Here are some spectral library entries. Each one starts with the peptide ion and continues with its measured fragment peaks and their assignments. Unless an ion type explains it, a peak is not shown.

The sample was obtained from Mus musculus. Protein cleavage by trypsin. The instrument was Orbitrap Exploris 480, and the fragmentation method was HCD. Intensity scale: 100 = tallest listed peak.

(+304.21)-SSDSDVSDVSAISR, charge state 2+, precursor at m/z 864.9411
175.120/38 y1
245.127/10 y2-17
262.154/7 y2
305.216/12 cleaved tag
375.238/8 y3
392.250/11 b1
533.309/11 y5
594.311/18 b3
632.378/100 y6
796.371/36 b5
834.438/9 y8
855.935/13 p-18^2
895.441/7 b6
933.508/60 y9
1097.501/33 b8
1135.567/41 y11
1337.630/12 y13
Assignment confidence: confident